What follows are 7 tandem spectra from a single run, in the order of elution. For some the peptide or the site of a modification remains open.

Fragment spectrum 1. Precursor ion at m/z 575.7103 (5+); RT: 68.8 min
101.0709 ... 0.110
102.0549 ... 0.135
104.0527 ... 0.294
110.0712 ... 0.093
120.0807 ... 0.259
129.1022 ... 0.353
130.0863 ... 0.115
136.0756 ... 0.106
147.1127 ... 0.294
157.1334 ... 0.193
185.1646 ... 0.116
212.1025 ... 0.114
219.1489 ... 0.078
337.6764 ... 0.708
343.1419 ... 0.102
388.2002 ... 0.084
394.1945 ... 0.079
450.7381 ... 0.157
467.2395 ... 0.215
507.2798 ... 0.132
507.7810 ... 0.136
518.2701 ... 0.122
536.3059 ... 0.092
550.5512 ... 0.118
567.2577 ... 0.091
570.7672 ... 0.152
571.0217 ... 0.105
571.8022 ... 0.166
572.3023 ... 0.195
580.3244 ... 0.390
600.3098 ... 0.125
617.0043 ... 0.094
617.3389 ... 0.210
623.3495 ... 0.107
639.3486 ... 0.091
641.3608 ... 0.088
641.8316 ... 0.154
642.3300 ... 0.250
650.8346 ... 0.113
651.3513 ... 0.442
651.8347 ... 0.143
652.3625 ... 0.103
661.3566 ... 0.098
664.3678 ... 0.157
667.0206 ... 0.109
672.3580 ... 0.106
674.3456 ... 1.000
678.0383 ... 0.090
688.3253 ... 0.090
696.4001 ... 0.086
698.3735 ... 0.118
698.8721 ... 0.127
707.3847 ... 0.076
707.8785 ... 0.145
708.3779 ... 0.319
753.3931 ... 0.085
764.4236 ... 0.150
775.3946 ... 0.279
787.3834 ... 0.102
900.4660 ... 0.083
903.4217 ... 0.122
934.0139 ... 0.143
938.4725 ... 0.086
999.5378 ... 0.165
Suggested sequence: ALNDHHVLLEGTLLKPNM[+15.9949]VTPGSNSAK as its M+2 isotope
Match confidence: weak
Also possible: ALNDHHVLLEGTLLKPNMVTP[+15.9949]GSNSAK as its M+2 isotope, very weak; ALNDHHVLLEGTLLKPN[+0.9840]M[+15.9949]VTPGSNSAK as its M+1 isotope, very weak
Ions assigned (first sequence): {"102.0549": "immonium E", "104.0527": "immonium M", "110.0712": "immonium H", "129.1022": "y1-H2O", "130.0863": "y1-NH3", "147.1127": "y1", "157.1334": "a2", "394.1945": "b7++", "450.7381": "b8++", "507.2798": "b9++", "507.7810": "b9++ isotope", "571.8022": "b10++", "572.3023": "b10++ isotope", "600.3098": "b11++", "641.8316": "b12-H2O++", "642.3300": "y7-H2O", "650.8346": "b12++", "688.3253": "b6", "698.3735": "b13-H2O++", "698.8721": "b13-NH3++", "707.3847": "b13++", "787.3834": "b7", "900.4660": "b8"}

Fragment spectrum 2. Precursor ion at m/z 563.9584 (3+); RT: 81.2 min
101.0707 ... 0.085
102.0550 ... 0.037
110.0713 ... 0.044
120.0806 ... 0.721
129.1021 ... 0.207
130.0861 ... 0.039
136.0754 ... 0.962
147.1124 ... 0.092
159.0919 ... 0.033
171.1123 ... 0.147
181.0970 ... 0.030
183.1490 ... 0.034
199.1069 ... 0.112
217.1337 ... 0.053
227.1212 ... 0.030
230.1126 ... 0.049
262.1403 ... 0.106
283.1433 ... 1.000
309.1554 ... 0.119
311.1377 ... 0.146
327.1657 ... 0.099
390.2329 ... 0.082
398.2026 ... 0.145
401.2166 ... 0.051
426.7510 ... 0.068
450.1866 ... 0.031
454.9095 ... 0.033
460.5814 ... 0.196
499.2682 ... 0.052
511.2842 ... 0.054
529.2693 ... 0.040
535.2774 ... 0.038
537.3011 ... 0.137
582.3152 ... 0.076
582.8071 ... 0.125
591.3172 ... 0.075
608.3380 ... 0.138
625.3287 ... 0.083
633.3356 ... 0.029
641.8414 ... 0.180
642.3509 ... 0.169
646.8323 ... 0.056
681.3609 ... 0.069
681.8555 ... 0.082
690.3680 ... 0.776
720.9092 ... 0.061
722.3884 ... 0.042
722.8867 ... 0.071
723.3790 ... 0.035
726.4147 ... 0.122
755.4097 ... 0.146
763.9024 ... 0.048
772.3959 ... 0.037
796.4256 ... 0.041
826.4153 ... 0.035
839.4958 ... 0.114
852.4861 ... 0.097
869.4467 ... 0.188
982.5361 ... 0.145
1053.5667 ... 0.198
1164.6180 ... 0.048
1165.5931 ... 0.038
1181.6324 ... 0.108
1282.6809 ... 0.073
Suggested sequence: PTQALNFAFKDYFK
Match confidence: strong
Ions assigned: {"101.0707": "immonium Q", "120.0806": "immonium F", "129.1021": "y1-H2O", "130.0861": "y1-NH3", "136.0754": "immonium Y", "147.1124": "y1", "171.1123": "a2", "181.0970": "b2-H2O", "199.1069": "b2", "309.1554": "b3-H2O", "327.1657": "b3", "398.2026": "b4", "511.2842": "b5", "625.3287": "b6", "646.8323": "y10++", "772.3959": "b7"}

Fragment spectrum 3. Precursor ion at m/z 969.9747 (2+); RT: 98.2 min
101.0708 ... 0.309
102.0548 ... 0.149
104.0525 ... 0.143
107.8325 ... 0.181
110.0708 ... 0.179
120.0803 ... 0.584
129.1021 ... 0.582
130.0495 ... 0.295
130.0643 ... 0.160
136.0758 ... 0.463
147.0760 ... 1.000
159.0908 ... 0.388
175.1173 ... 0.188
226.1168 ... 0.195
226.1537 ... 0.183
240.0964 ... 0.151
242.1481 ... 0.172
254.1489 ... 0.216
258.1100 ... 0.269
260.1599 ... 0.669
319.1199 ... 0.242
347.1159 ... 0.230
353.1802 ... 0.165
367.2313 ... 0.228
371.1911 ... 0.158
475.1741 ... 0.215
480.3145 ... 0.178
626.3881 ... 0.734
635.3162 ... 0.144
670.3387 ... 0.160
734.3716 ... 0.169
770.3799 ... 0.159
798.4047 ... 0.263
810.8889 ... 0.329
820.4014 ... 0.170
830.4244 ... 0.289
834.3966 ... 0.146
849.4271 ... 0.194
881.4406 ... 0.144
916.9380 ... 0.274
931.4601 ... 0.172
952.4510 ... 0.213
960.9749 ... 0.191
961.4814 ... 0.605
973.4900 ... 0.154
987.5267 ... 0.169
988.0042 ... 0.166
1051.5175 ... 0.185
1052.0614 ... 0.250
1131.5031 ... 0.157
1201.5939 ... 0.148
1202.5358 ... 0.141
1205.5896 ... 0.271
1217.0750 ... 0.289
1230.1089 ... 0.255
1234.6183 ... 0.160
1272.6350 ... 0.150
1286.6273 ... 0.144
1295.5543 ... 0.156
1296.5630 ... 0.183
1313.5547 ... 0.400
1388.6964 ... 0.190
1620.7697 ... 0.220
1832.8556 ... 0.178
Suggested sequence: EQIFSTYSDNQPGVLIQ
Match confidence: strong
Ions assigned: {"101.0708": "immonium Q", "102.0548": "a1", "120.0803": "immonium F", "130.0495": "y1-NH3", "136.0758": "immonium Y", "147.0760": "y1", "240.0964": "b2-H2O", "242.1481": "y2-H2O", "254.1489": "internal-PGV", "258.1100": "b2", "260.1599": "y2", "353.1802": "b3-H2O", "367.2313": "internal-PGVL", "371.1911": "b3", "480.3145": "internal-PGVLI", "626.3881": "y6", "960.9749": "precursor-H2O++", "1295.5543": "b11-H2O", "1296.5630": "b11-H2O isotope", "1313.5547": "b11"}

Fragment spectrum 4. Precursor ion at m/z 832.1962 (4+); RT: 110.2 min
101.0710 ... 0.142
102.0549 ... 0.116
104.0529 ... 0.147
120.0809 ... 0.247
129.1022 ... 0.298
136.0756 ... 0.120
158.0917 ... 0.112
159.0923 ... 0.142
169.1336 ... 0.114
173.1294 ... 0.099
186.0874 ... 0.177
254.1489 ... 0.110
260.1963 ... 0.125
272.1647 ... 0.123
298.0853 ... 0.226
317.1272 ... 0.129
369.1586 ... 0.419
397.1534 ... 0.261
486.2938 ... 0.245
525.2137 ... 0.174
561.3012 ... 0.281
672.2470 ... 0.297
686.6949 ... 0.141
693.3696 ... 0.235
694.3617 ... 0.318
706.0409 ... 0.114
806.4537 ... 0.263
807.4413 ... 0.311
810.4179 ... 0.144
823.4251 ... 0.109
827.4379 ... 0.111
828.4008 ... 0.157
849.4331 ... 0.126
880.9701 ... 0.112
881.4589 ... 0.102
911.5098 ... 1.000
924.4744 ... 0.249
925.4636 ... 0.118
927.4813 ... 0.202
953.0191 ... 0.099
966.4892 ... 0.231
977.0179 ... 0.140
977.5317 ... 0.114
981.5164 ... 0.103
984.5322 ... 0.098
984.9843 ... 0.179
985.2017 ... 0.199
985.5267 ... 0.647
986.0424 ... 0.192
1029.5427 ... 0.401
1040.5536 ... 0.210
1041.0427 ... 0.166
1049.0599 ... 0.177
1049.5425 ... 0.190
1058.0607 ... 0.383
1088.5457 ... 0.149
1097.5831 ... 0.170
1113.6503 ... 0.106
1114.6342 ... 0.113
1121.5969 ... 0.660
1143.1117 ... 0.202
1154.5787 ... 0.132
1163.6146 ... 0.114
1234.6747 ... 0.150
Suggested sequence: LGKN[+0.9840]GVEEVLGLGPLSDFEQQGLESLKPELK as its M+1 isotope
Match confidence: moderate
Ions assigned: {"101.0710": "immonium Q", "102.0549": "immonium E", "120.0809": "immonium F", "129.1022": "y1-H2O", "260.1963": "y2", "486.2938": "y4", "686.6949": "y18+++", "827.4379": "precursor-H2O++++", "828.4008": "b8", "880.9701": "y15++", "924.4744": "y16++", "927.4813": "b9", "1029.5427": "y18++", "1040.5536": "b10", "1049.0599": "y19-H2O++", "1049.5425": "y19-NH3++", "1058.0607": "y19++", "1097.5831": "b11", "1113.6503": "y10", "1143.1117": "y21++"}

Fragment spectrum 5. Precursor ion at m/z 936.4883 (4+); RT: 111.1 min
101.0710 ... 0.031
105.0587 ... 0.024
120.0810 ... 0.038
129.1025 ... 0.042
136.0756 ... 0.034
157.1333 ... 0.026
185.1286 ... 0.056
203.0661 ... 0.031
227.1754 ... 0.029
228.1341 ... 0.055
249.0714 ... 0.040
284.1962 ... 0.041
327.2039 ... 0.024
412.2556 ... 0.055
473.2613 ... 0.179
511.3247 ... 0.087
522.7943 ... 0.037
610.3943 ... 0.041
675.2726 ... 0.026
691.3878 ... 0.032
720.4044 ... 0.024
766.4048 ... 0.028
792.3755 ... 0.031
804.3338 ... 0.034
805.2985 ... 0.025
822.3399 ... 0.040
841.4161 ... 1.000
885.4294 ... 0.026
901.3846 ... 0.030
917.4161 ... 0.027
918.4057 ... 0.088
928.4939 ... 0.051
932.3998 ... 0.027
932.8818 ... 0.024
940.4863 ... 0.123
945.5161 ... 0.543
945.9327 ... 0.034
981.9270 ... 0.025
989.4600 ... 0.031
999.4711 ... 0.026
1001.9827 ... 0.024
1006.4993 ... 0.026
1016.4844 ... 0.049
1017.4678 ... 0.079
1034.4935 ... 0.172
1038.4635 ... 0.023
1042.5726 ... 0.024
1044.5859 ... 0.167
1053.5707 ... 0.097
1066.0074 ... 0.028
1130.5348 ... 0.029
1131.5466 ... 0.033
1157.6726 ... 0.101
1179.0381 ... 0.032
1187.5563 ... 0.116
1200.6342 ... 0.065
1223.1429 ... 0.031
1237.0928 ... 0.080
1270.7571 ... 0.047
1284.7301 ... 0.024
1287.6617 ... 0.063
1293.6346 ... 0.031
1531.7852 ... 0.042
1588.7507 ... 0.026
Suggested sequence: ALVQVVN[+0.9840]C[+57.0215]N[+0.9840]GERVFDGELQEGGVLIVPQNFAVAAK
Match confidence: moderate
Ions assigned: {"101.0710": "immonium Q", "120.0810": "immonium F", "129.1025": "y1-H2O", "157.1333": "a2", "185.1286": "b2", "227.1754": "internal-LI", "228.1341": "internal-VQ", "284.1962": "b3", "327.2039": "internal-VQV", "412.2556": "b4", "473.2613": "y9++", "511.3247": "b5", "522.7943": "y10++", "610.3943": "b6", "720.4044": "y7", "928.4939": "y9-NH3", "945.5161": "y9", "1001.9827": "b18++", "1044.5859": "y10", "1066.0074": "b19++", "1130.5348": "b20++", "1157.6726": "y11", "1179.0381": "b22-NH3++", "1187.5563": "b22++", "1237.0928": "b23++", "1270.7571": "y12", "1293.6346": "b24++"}

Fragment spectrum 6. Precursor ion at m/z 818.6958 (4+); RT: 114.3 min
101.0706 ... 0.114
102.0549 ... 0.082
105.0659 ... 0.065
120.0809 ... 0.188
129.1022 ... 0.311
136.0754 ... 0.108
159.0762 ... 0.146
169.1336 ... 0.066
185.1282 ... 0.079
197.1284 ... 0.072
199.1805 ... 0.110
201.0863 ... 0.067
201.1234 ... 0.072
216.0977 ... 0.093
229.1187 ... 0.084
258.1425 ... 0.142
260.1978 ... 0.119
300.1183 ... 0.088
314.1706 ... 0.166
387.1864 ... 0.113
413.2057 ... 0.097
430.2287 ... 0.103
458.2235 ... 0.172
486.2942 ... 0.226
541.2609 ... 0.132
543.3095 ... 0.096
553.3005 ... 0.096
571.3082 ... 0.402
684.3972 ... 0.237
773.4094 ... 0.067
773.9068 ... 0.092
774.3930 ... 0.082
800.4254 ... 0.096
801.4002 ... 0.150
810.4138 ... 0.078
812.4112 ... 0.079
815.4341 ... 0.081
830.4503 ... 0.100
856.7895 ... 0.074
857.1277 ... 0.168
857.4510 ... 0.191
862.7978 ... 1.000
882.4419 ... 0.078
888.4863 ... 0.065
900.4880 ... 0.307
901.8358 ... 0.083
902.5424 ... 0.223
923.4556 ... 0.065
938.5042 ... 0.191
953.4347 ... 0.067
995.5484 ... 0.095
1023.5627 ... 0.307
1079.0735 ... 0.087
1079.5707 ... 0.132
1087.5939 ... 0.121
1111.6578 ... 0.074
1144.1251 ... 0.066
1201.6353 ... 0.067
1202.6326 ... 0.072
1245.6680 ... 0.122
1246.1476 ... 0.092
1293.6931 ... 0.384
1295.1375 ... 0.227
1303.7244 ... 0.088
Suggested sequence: TGVEALIPSDLQGLTDYEQKALEALKPELK as its M+2 isotope
Match confidence: very strong
Ions assigned: {"101.0706": "immonium Q", "102.0549": "immonium E", "129.1022": "y1-H2O", "136.0754": "immonium Y", "159.0762": "b2", "185.1282": "internal-AL", "201.0863": "internal-EA", "201.1234": "internal-VE-CO", "229.1187": "internal-VE", "258.1425": "b3", "260.1978": "y2", "300.1183": "internal-PSD", "314.1706": "internal-EAL", "387.1864": "b4", "413.2057": "internal-IPSD", "430.2287": "a5", "458.2235": "b5", "486.2942": "y4", "541.2609": "internal-PSDLQ", "543.3095": "a6", "553.3005": "b6-H2O", "571.3082": "b6", "684.3972": "b7", "830.4503": "y22+++", "862.7978": "y23+++", "900.4880": "y24+++", "938.5042": "y16++", "1023.5627": "y18++", "1079.0735": "y19-NH3++", "1079.5707": "y19-NH3++ isotope", "1087.5939": "y19++", "1111.6578": "y10", "1144.1251": "y20++", "1201.6353": "y21++", "1293.6931": "y23++"}

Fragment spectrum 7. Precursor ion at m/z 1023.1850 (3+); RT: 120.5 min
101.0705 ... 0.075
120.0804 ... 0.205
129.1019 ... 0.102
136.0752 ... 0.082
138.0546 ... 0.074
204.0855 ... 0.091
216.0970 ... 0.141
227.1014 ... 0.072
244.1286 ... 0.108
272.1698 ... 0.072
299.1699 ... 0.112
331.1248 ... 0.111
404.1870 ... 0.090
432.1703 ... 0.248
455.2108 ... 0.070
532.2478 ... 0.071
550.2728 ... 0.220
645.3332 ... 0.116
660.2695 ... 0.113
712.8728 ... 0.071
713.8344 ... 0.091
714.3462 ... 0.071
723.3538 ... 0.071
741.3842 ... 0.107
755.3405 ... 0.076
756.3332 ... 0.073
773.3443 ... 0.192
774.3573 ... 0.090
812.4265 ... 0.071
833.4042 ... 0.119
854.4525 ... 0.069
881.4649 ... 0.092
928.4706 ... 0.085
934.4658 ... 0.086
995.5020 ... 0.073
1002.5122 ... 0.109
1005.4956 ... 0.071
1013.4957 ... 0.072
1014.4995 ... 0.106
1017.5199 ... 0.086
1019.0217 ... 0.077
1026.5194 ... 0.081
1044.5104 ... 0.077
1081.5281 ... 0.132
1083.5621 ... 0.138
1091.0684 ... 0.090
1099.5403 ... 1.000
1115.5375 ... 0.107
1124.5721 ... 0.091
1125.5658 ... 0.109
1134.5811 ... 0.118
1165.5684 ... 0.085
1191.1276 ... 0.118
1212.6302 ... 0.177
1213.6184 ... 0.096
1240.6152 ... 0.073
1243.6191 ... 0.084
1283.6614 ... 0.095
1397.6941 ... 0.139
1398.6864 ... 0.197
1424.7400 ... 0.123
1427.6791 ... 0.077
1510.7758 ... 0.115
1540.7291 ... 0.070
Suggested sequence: TNDTPMIGTLAGANSLLNALPEEVIQHTF
Match confidence: very strong
Ions assigned: {"101.0705": "immonium Q", "120.0804": "immonium F", "216.0970": "b2", "227.1014": "internal-PE", "299.1699": "internal-LNA", "331.1248": "b3", "404.1870": "y3", "432.1703": "b4", "455.2108": "internal-PEEV", "532.2478": "y4", "550.2728": "y9++", "645.3332": "y5", "660.2695": "b6", "755.3405": "b7-H2O", "756.3332": "b7-NH3", "773.3443": "b7", "812.4265": "y14++", "1017.5199": "precursor-NH3+++", "1044.5104": "b10", "1081.5281": "y9-H2O", "1099.5403": "y9", "1115.5375": "b11", "1212.6302": "y10", "1243.6191": "b13", "1283.6614": "y11", "1397.6941": "y12", "1398.6864": "y12 isotope", "1510.7758": "y13", "1540.7291": "b16-NH3"}

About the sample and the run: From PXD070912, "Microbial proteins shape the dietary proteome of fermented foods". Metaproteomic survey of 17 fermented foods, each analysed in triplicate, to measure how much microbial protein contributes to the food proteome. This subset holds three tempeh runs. Recorded for this sample: material: tempeh; extract: SDS lysate, S-Trap tryptic peptides. The sample was digested using trypsin. Instrument: Orbitrap Exploris 480, HCD.